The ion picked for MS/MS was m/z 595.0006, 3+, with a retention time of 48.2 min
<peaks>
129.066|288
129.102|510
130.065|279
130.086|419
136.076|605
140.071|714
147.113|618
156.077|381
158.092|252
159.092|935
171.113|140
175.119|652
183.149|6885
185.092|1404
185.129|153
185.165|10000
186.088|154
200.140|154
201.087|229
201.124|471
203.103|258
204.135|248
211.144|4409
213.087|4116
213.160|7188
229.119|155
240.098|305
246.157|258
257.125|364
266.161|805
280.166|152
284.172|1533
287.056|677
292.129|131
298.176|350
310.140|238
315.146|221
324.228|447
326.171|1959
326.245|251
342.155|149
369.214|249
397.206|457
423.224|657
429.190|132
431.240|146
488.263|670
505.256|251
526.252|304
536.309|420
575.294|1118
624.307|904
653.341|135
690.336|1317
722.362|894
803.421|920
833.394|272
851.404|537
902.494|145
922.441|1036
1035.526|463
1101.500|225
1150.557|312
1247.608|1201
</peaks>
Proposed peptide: IVLPLPDIAEFSGFHK (0.99)
Chemical formula: C86H131N19O22; Monoisotopic mass: 1781.9716 Da; Precursor mass error: +4.7 ppm; Intensity explained: 83%; Precursor neutral mass: 1781.980 Da; Order not fixed by the main ion series: I1-V2, P4-L5
What each peak is: 147.113 [y1], 284.172 [y2], 431.240 [y3], 488.263 [y4], 575.294 [y5], 722.362 [y6], 851.404 [y7], 922.441 [y8], 1035.526 [y9], 1150.557 [y10], 1247.608 [y11], 624.307 [y11 2+], 213.160 [b2], 326.245 [b3], 129.102 [y1-H2O], 130.086 [y1-NH3], 266.161 [y2-H2O], 833.394 [y7-H2O], 185.165 [a2], 183.149 [int. LP-CO], 185.092 [int. PD-CO], 185.129 [int. IA], 201.087 [int. AE], 201.124 [int. DI-CO], 211.144 [int. LP], 213.087 [int. PD], 229.119 [int. DI], 292.129 [int. FSG], 324.228 [int. LPL], 326.171 [int. LPD], 342.155 [int. GFH], 397.206 [int. PDIA], 423.224 [int. PLPD], 429.190 [int. SGFH], 526.252 [int. PDIAE], 536.309 [int. PLPDI]

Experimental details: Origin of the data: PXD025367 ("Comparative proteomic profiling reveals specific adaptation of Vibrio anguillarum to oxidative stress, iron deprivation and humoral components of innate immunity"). Organism: Vibrio anguillarum. The protease used was trypsin. Which instrument and fragmentation? Q Exactive and HCD.